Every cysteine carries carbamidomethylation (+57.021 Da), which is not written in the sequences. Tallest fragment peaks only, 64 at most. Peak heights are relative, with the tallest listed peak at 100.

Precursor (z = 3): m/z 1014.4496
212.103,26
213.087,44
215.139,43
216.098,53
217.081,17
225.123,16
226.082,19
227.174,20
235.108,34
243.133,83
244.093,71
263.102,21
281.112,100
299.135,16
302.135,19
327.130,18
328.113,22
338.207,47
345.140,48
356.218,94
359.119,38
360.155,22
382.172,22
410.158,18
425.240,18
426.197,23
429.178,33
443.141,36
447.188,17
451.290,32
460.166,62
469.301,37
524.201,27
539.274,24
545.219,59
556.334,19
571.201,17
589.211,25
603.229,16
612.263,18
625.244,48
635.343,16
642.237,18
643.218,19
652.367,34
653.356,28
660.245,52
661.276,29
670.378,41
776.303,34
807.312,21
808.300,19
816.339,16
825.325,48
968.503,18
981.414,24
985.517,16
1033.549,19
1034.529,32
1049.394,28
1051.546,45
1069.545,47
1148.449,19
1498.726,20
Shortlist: {"ELLLSNPNSTPDFSVDDSEGVAETNEDF": 0.90}
Elemental formula: C129H193N31O54
Monoisotopic mass: 3040.3309 Da
Precursor mass error: -1.3 ppm
Intensity explained: 70%
Protein match: Protein RecA (recA, P0A7G8)
Protein positions: 326-353
Organism: Escherichia coli
Order not shown by the fragments: E1-L2, P7-S9, P11-E19, G20-V21, A22-E23, D27-F28
Explained peaks: [(281.112, "y2"), (410.158, "y3"), (524.201, "y4"), (625.244, "y5"), (825.325, "y7"), (981.414, "y9"), (243.133, "b2"), (356.218, "b3"), (469.301, "b4"), (556.334, "b5"), (670.378, "b6"), (968.503, "b9"), (1069.545, "b10"), (263.102, "y2-H2O"), (807.312, "y7-H2O"), (808.300, "y7-NH3"), (225.123, "b2-H2O"), (338.207, "b3-H2O"), (451.290, "b4-H2O"), (652.367, "b6-H2O"), (653.356, "b6-NH3"), (1051.546, "b10-H2O"), (215.139, "a2"), (212.103, "int(NP)"), (213.087, "int(PD)"), (216.098, "int(TN)"), (217.081, "int(SE)"), (226.082, "int(NE-H2O)"), (227.174, "int(LL)"), (235.108, "int(FS)"), (244.093, "int(NE)"), (299.135, "int(SNP)"), (302.135, "int(SVD)"), (327.130, "int(ETN-H2O)"), (345.140, "int(ETN)"), (359.119, "int(NED)"), (360.155, "int(PDF)"), (447.188, "int(PDFS)"), (460.166, "int(TNED)"), (612.263, "int(PNSTPD)")]

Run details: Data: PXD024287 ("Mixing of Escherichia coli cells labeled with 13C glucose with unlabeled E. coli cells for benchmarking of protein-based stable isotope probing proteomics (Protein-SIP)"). The origin of the sample is Escherichia coli. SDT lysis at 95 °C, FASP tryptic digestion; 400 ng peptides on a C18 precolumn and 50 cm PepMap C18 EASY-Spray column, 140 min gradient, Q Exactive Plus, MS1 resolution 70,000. Conditions of this sample: strain: K-12; material: cell pellet; medium: M9 minimal medium with glucose. For digestion, trypsin was used. Tandem mass spectra were obtained on Q Exactive Plus by means of HCD fragmentation.